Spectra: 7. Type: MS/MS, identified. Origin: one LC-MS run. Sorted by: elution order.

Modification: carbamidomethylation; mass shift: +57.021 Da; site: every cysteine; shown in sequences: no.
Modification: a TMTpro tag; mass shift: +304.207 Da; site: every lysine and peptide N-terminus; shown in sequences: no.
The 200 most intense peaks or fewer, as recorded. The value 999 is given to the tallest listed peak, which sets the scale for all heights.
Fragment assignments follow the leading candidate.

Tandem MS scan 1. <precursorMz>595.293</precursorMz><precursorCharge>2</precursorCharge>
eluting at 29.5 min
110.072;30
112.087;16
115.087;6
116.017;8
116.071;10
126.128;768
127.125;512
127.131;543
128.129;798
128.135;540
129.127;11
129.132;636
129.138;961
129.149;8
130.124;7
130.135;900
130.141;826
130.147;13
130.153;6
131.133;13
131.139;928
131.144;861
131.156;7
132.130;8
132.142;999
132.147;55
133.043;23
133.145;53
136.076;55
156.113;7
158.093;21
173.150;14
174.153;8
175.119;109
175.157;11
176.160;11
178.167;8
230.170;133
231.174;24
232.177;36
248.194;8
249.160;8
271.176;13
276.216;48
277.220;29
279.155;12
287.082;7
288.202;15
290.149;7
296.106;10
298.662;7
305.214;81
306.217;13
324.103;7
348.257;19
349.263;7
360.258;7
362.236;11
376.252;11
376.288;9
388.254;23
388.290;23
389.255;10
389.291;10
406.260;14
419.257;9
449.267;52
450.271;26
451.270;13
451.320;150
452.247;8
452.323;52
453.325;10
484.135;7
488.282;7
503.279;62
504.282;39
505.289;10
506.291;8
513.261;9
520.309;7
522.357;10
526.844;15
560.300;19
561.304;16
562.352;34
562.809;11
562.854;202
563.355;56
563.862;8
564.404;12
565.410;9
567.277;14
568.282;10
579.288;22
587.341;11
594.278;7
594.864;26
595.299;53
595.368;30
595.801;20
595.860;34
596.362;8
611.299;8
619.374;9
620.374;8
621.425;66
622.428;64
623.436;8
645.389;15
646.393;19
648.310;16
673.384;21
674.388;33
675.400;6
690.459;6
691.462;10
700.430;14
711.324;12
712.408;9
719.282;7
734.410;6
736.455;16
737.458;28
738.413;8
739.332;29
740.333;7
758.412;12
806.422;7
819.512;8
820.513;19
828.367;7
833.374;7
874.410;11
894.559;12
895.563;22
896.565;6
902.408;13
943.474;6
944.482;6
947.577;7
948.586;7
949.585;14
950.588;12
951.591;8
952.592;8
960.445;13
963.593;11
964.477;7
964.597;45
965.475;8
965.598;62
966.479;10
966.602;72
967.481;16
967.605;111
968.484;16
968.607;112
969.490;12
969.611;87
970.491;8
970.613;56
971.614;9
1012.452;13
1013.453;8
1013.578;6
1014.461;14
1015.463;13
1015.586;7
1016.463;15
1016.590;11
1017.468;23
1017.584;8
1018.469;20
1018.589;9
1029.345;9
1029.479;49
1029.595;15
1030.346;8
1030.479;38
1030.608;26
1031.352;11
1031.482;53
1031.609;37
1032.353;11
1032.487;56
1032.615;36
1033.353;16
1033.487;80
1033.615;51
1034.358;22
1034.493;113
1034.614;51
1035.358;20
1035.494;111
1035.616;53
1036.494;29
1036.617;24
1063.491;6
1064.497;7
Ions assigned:
175.119 → y(1)
288.202 → y(2)
611.299 → y(4)
362.236 → b(1)
419.257 → b(2)
579.288 → b(3)
158.093 → y(1)-NH3
271.176 → y(2)-NH3
112.087 → immonium R-NH3
133.043 → immonium C(cam)
136.076 → immonium Y
305.214 → cleaved tag
126.128 → tag reporter
127.125 → tag reporter
127.131 → tag reporter
128.129 → tag reporter
128.135 → tag reporter
129.127 → tag reporter
129.132 → tag reporter
129.138 → tag reporter
130.135 → tag reporter
130.141 → tag reporter
130.147 → tag reporter
131.133 → tag reporter
131.139 → tag reporter
131.144 → tag reporter
132.142 → tag reporter
132.147 → tag reporter
133.145 → tag reporter
306.217 → cleaved tag 13C
Sequence: GGCCYLR (90%)
Modified residues: only the fixed ones; Monoisotopic mass: 1188.5704 Da; Backbone bonds with an ion: 5 of 6

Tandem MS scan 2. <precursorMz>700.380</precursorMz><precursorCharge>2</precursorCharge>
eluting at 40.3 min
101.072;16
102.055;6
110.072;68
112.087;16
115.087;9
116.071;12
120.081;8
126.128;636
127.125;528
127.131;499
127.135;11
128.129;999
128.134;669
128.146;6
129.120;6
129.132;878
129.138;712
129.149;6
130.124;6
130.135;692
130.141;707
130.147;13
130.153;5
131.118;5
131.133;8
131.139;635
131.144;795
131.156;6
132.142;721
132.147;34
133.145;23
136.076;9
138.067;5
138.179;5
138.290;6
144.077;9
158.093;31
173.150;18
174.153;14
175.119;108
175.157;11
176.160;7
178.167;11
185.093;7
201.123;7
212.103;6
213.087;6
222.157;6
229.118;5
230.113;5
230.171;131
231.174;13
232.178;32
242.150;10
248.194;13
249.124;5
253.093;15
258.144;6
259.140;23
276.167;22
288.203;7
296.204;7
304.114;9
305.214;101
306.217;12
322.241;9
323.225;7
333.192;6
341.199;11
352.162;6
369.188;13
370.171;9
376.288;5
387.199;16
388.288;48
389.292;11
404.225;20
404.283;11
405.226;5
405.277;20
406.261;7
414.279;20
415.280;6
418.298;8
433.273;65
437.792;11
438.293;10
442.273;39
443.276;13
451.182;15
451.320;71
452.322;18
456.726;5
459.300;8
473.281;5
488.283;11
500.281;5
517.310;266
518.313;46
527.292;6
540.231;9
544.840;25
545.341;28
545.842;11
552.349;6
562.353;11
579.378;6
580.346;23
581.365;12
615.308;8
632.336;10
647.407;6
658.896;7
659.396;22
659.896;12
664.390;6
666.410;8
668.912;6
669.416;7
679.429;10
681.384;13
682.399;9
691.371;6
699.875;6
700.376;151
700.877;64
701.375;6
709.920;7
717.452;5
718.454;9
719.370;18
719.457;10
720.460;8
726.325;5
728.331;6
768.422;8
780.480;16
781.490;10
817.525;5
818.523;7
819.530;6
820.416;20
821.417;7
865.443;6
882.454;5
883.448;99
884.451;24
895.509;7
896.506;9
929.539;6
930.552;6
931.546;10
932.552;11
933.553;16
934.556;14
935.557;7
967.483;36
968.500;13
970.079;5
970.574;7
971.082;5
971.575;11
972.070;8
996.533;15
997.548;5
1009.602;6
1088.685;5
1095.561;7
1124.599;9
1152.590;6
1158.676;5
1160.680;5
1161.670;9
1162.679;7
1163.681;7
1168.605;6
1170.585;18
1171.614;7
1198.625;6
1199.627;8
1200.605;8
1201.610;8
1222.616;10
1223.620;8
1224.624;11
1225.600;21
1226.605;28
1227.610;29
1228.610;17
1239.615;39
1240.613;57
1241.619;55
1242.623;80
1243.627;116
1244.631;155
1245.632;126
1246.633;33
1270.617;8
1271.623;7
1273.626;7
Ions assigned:
175.119 → y(1)
276.167 → y(2)
404.225 → y(3)
517.310 → y(4)
632.336 → y(5)
719.370 → y(6)
820.416 → y(7)
967.483 → y(8)
433.273 → b(1)
580.346 → b(2)
681.384 → b(3)
768.422 → b(4)
883.448 → b(5)
996.533 → b(6)
1124.599 → b(7)
158.093 → y(1)-NH3
259.140 → y(2)-NH3
387.199 → y(3)-NH3
500.281 → y(4)-NH3
615.308 → y(5)-NH3
865.443 → b(5)-H2O
405.277 → a(1)
552.349 → a(2)
691.371 → precursor-H2O++
700.376 → precursor++
304.114 → int. TSD
451.182 → int. FTSD
101.072 → immonium Q
112.087 → immonium R-NH3
120.081 → immonium F
305.214 → cleaved tag
126.128 → tag reporter
127.125 → tag reporter
127.131 → tag reporter
127.135 → tag reporter
128.129 → tag reporter
128.134 → tag reporter
129.132 → tag reporter
129.138 → tag reporter
130.135 → tag reporter
130.141 → tag reporter
130.147 → tag reporter
131.133 → tag reporter
131.139 → tag reporter
131.144 → tag reporter
132.142 → tag reporter
132.147 → tag reporter
133.145 → tag reporter
306.217 → cleaved tag 13C
405.226 → y(3) 13C
518.313 → y(4) 13C
700.877 → precursor++ 13C
701.375 → precursor++ 13C2
821.417 → y(7) 13C
884.451 → b(5) 13C
Sequence: QFTSDIQTR (99%)
Modified residues: only the fixed ones; Monoisotopic mass: 1398.7428 Da; Backbone bonds with an ion: 8 of 8

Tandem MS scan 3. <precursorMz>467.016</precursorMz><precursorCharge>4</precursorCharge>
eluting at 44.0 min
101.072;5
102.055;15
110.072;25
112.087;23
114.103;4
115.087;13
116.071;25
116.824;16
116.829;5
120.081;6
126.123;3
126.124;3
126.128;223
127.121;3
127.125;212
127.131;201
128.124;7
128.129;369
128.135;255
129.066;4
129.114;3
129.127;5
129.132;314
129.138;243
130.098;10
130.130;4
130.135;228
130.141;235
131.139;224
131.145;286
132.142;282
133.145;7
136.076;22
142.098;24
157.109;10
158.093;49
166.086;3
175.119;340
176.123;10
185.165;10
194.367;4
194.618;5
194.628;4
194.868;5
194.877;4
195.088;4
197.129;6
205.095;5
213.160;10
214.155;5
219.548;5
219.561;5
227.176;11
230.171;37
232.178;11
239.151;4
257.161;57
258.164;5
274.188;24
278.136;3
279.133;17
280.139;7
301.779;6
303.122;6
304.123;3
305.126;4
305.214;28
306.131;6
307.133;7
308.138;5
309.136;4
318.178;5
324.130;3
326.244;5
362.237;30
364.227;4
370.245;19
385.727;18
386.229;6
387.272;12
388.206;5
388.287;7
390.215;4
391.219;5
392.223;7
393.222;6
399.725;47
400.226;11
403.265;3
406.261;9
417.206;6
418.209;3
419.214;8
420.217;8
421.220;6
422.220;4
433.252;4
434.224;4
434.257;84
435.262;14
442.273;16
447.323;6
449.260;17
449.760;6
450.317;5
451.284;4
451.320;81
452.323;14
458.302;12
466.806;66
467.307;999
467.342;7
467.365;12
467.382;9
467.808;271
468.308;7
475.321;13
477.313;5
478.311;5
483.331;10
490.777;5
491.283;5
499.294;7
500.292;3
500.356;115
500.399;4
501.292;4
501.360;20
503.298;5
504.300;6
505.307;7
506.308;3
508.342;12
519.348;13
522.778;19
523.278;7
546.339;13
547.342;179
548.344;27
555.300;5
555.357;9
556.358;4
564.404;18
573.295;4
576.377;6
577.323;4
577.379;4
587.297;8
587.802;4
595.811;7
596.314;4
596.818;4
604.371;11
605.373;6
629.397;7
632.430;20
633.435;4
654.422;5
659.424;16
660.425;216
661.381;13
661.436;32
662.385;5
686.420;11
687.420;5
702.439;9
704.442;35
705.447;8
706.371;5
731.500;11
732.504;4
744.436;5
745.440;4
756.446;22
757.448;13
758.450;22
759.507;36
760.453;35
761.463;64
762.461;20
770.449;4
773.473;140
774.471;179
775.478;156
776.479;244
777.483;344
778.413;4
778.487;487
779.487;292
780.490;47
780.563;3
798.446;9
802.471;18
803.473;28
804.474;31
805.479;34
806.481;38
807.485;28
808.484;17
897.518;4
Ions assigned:
451.320 → y(1)
564.404 → y(2)
362.237 → b(1)
475.321 → b(2)
604.371 → b(3)
661.381 → b(4)
798.446 → b(5)
399.725 → b(5)++
897.518 → b(6)
449.260 → b(6)++
522.778 → b(7)++
587.297 → b(8)++
804.474 → y(4)-NH3
447.323 → a(2)
770.449 → a(5)
101.072 → immonium Q
102.055 → immonium E
110.072 → immonium H
305.214 → cleaved tag
126.123 → tag reporter
126.124 → tag reporter
126.128 → tag reporter
127.121 → tag reporter
127.125 → tag reporter
127.131 → tag reporter
128.124 → tag reporter
128.129 → tag reporter
128.135 → tag reporter
129.127 → tag reporter
129.132 → tag reporter
129.138 → tag reporter
130.130 → tag reporter
130.135 → tag reporter
130.141 → tag reporter
131.139 → tag reporter
131.145 → tag reporter
132.142 → tag reporter
133.145 → tag reporter
400.226 → b(5)++ 13C
449.760 → b(6)++ 13C
452.323 → y(1) 13C
523.278 → b(7)++ 13C
587.802 → b(8)++ 13C
605.373 → b(3) 13C
662.385 → b(4) 13C
Sequence: GLEGHVM[Oxidation]EQLK (90%)
Modified residues: oxidation on M7; Monoisotopic mass: 1864.0374 Da; Backbone bonds with an ion: 10 of 10

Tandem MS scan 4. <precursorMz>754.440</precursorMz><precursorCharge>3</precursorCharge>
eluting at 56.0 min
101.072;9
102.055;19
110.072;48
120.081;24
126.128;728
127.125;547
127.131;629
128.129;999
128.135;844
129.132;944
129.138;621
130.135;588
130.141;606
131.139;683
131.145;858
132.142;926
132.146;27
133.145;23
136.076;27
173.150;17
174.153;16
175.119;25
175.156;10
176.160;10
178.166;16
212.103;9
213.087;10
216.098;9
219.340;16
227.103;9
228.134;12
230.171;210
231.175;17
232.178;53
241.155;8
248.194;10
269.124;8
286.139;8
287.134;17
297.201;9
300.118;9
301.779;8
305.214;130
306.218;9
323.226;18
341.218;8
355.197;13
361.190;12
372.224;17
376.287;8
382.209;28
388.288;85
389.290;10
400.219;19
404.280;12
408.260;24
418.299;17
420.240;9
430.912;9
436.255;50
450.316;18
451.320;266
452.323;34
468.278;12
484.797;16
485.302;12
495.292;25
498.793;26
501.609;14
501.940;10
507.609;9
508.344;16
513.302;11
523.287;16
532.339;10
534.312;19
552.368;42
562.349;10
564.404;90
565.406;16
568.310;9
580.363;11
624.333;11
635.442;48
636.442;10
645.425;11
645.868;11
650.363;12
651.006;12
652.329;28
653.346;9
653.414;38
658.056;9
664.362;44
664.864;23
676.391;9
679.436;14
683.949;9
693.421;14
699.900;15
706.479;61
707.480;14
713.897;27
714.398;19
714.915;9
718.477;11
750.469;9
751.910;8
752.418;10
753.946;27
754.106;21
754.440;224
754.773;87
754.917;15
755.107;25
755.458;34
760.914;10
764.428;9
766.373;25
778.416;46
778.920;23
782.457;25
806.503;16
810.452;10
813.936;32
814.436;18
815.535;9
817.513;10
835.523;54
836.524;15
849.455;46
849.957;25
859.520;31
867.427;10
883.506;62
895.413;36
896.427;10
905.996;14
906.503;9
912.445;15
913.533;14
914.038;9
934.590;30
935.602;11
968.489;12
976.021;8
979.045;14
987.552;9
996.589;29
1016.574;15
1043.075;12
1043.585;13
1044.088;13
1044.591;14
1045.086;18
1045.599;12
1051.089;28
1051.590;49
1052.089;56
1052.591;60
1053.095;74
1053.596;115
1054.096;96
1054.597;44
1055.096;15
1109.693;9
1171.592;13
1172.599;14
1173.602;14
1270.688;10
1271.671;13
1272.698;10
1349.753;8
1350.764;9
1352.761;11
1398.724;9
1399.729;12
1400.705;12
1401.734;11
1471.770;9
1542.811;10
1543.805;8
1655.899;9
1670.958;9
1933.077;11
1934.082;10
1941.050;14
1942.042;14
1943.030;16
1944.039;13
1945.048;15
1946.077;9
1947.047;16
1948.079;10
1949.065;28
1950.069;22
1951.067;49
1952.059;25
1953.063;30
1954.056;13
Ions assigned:
451.320 → y(1)
564.404 → y(2)
635.442 → y(3)
706.479 → y(4)
835.523 → y(5)
934.590 → y(6)
683.949 → y(7)++
913.533 → y(11)++
436.255 → b(1)
523.287 → b(2)
652.329 → b(3)
766.373 → b(4)
895.413 → b(5)
664.362 → b(6)++
713.897 → b(7)++
778.416 → b(8)++
813.936 → b(9)++
849.455 → b(10)++
905.996 → b(11)++
817.513 → y(5)-H2O
408.260 → a(1)
495.292 → a(2)
624.333 → a(3)
754.440 → precursor+++
676.391 → int. NEK
102.055 → immonium E
305.214 → cleaved tag
126.128 → tag reporter
127.125 → tag reporter
127.131 → tag reporter
128.129 → tag reporter
128.135 → tag reporter
129.132 → tag reporter
129.138 → tag reporter
130.135 → tag reporter
130.141 → tag reporter
131.139 → tag reporter
131.145 → tag reporter
132.142 → tag reporter
132.146 → tag reporter
133.145 → tag reporter
306.218 → cleaved tag 13C
452.323 → y(1) 13C
565.406 → y(2) 13C
636.442 → y(3) 13C
664.864 → b(6)++ 13C
707.480 → y(4) 13C
714.398 → b(7)++ 13C
754.773 → precursor+++ 13C
755.107 → precursor+++ 13C2
778.920 → b(8)++ 13C
814.436 → b(9)++ 13C
836.524 → y(5) 13C
849.957 → b(10)++ 13C
906.503 → b(11)++ 13C
914.038 → y(11)++ 13C
Sequence: MSENEKVEAALK (99%)
Modified residues: only the fixed ones; Monoisotopic mass: 2260.2919 Da; Backbone bonds with an ion: 11 of 11

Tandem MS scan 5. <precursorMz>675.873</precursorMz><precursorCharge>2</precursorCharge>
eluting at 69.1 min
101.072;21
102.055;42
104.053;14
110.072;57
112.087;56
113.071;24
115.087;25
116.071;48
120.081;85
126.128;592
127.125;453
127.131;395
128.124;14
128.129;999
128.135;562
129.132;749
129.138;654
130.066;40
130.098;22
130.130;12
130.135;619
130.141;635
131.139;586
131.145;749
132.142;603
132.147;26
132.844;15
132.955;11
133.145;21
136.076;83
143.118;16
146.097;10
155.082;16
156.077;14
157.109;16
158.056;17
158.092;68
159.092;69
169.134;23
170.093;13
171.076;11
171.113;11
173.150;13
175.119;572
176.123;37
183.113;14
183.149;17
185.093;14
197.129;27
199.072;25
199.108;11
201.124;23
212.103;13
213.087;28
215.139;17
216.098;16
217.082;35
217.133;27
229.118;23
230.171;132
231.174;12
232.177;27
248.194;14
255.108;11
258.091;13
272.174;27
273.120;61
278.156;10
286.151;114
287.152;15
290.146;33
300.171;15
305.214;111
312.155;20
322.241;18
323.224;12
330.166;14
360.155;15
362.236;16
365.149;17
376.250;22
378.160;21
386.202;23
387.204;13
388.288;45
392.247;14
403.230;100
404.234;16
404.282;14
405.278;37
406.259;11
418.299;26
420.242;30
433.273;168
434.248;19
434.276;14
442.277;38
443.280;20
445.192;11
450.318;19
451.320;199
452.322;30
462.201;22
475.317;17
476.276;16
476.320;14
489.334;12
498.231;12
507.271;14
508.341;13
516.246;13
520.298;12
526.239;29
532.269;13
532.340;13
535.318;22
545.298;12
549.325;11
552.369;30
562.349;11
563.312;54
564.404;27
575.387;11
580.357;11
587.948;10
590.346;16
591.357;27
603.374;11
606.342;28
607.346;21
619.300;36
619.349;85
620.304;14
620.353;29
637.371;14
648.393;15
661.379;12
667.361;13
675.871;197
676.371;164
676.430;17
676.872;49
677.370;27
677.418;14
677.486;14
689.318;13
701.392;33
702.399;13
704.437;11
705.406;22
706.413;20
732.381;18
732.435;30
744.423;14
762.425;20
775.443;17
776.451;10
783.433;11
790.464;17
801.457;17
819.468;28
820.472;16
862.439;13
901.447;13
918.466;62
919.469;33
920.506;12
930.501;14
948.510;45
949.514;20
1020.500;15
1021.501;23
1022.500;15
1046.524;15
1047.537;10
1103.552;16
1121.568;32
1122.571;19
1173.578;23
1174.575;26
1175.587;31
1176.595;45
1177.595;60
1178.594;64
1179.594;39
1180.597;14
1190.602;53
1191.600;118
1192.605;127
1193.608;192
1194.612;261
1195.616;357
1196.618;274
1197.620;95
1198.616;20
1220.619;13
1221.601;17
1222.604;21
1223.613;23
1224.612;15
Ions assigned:
175.119 → y(1)
290.146 → y(2)
403.230 → y(3)
532.269 → y(4)
619.300 → y(5)
732.381 → y(6)
918.466 → y(7)
433.273 → b(1)
619.349 → b(2)
732.435 → b(3)
819.468 → b(4)
948.510 → b(5)
157.109 → y(1)-H2O
158.092 → y(1)-NH3
273.120 → y(2)-NH3
386.202 → y(3)-NH3
901.447 → y(7)-NH3
801.457 → b(4)-H2O
930.501 → b(5)-H2O
405.278 → a(1)
591.357 → a(2)
704.437 → a(3)
667.361 → precursor-NH3++
675.871 → precursor++
312.155 → int. LSE-H2O
330.166 → int. LSE
387.204 → int. WLS
445.192 → int. SEID
516.246 → int. WLSE
101.072 → immonium Q
102.055 → immonium E
112.087 → immonium R-NH3
159.092 → immonium W
305.214 → cleaved tag
126.128 → tag reporter
127.125 → tag reporter
127.131 → tag reporter
128.124 → tag reporter
128.129 → tag reporter
128.135 → tag reporter
129.132 → tag reporter
129.138 → tag reporter
130.130 → tag reporter
130.135 → tag reporter
130.141 → tag reporter
131.139 → tag reporter
131.145 → tag reporter
132.142 → tag reporter
132.147 → tag reporter
133.145 → tag reporter
176.123 → y(1) 13C
404.234 → y(3) 13C
434.276 → b(1) 13C
620.304 → y(5) 13C
620.353 → b(2) 13C
676.371 → precursor++ 13C
676.872 → precursor++ 13C2
677.370 → precursor++ 13C3
820.472 → b(4) 13C
919.469 → y(7) 13C
949.514 → b(5) 13C
Sequence: QWLSEIDR (99%)
Modified residues: only the fixed ones; Monoisotopic mass: 1349.7264 Da; Backbone bonds with an ion: 7 of 7

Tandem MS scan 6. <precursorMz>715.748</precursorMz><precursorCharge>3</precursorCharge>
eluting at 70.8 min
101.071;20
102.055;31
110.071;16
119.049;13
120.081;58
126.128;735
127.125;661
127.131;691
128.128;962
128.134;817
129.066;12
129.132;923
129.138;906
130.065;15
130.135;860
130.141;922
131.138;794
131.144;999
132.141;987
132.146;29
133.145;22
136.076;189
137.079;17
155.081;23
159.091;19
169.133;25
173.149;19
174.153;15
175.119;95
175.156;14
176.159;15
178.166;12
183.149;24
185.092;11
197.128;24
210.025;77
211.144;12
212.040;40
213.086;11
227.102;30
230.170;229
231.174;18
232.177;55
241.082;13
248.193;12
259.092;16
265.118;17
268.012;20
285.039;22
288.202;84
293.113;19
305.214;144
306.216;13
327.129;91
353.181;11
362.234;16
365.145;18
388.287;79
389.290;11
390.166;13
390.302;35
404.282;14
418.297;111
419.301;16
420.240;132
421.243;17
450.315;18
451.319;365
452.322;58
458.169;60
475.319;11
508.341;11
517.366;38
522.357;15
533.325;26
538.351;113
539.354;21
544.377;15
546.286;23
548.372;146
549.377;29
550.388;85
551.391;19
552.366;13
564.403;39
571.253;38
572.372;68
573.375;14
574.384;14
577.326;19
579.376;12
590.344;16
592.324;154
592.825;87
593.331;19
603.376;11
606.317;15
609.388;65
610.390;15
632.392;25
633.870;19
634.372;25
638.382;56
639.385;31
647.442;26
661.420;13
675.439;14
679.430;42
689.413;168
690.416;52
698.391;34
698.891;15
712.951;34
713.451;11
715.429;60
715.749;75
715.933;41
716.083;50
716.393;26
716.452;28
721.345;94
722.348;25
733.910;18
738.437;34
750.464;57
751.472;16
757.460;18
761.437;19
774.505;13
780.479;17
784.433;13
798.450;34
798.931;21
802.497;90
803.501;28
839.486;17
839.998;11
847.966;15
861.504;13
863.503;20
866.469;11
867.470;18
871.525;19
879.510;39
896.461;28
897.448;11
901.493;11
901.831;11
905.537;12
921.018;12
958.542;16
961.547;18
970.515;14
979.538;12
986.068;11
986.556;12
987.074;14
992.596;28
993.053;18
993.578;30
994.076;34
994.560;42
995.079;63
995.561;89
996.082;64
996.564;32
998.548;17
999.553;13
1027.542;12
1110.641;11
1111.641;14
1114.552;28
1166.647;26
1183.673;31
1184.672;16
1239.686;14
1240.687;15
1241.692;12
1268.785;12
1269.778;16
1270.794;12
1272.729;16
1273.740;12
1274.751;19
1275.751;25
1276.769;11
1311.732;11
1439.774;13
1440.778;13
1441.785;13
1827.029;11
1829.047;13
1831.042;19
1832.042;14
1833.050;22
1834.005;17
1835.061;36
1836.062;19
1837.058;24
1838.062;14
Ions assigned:
451.319 → y(1)
550.388 → y(2)
679.430 → y(3)
750.464 → y(4)
879.510 → y(5)
992.596 → y(6)
712.951 → y(7)++
863.503 → y(9)++
420.240 → b(1)
606.317 → b(2)
721.345 → b(3)
577.326 → b(4)++
633.870 → b(5)++
698.391 → b(6)++
733.910 → b(7)++
847.966 → b(9)++
661.420 → y(3)-H2O
861.504 → y(5)-H2O
715.749 → precursor+++
675.439 → int. KLE
102.055 → immonium E
159.091 → immonium W
305.214 → cleaved tag
126.128 → tag reporter
127.125 → tag reporter
127.131 → tag reporter
128.128 → tag reporter
128.134 → tag reporter
129.132 → tag reporter
129.138 → tag reporter
130.135 → tag reporter
130.141 → tag reporter
131.138 → tag reporter
131.144 → tag reporter
132.141 → tag reporter
132.146 → tag reporter
133.145 → tag reporter
306.216 → cleaved tag 13C
421.243 → b(1) 13C
452.322 → y(1) 13C
551.391 → y(2) 13C
634.372 → b(5)++ 13C
698.891 → b(6)++ 13C
713.451 → y(7)++ 13C
716.083 → precursor+++ 13C
722.348 → b(3) 13C
751.472 → y(4) 13C
Sequence: DWDKLEAEVK (99%)
Modified residues: only the fixed ones; Monoisotopic mass: 2144.2299 Da; Backbone bonds with an ion: 9 of 9

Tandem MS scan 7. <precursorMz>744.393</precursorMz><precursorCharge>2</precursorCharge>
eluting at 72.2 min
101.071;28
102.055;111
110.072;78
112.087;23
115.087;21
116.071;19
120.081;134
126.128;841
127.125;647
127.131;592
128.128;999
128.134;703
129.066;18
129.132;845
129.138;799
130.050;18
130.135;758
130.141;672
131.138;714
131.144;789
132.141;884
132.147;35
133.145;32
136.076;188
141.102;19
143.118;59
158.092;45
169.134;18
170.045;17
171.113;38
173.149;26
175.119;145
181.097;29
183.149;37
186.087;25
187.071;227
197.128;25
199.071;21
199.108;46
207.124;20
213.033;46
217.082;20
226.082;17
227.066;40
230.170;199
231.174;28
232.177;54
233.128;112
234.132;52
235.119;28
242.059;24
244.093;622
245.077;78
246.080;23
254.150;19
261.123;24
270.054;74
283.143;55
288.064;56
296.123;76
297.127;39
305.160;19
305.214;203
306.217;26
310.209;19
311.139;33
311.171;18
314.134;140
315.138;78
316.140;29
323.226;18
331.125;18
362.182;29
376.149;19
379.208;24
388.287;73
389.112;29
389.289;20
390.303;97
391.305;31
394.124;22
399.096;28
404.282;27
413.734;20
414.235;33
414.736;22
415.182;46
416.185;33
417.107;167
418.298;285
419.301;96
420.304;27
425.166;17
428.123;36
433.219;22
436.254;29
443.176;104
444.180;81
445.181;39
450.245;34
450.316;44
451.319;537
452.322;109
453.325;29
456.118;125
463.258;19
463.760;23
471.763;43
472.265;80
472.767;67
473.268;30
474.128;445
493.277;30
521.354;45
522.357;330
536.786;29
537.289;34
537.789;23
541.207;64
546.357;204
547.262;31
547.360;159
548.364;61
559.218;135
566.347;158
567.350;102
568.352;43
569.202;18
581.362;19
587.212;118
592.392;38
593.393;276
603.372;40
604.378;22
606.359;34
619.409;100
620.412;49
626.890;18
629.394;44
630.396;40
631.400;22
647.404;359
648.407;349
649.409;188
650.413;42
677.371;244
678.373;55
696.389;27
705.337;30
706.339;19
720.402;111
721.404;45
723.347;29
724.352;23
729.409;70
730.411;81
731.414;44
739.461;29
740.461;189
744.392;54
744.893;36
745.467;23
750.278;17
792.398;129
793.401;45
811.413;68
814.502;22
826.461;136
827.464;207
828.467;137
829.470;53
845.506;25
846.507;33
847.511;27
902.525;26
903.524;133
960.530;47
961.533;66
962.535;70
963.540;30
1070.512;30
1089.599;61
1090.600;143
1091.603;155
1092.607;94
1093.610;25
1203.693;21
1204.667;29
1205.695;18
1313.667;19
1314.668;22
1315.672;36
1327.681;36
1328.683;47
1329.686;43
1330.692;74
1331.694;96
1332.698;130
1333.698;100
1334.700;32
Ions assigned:
175.119 → y(1)
379.208 → y(3)
450.245 → y(4)
677.371 → y(6)
792.398 → y(7)
418.298 → b(1)
581.362 → b(2)
696.389 → b(3)
811.413 → b(4)
1313.667 → b(9)
158.092 → y(1)-NH3
305.160 → y(2)-NH3
362.182 → y(3)-NH3
433.219 → y(4)-NH3
547.262 → y(5)-NH3
390.303 → a(1)
744.392 → precursor++
112.087 → immonium R-NH3
120.081 → immonium F
136.076 → immonium Y
305.214 → cleaved tag
126.128 → tag reporter
127.125 → tag reporter
127.131 → tag reporter
128.128 → tag reporter
128.134 → tag reporter
129.132 → tag reporter
129.138 → tag reporter
130.135 → tag reporter
130.141 → tag reporter
131.138 → tag reporter
131.144 → tag reporter
132.141 → tag reporter
132.147 → tag reporter
133.145 → tag reporter
306.217 → cleaved tag 13C
391.305 → a(1) 13C
419.301 → b(1) 13C
420.304 → b(1) 13C2
678.373 → y(6) 13C
744.893 → precursor++ 13C
793.401 → y(7) 13C
1314.668 → b(9) 13C
Sequence: LYDDLNAGFR (90%)
Modified residues: only the fixed ones; Monoisotopic mass: 1486.7741 Da; Backbone bonds with an ion: 7 of 9

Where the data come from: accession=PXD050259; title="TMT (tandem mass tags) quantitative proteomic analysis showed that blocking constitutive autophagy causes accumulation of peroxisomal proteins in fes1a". In terms of species, the sample is from Arabidopsis thaliana. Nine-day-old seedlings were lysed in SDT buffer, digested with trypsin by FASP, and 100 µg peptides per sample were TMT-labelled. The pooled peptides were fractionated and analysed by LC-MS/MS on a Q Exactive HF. The protease used was trypsin. Instrument = Q Exactive HF; fragmentation = HCD.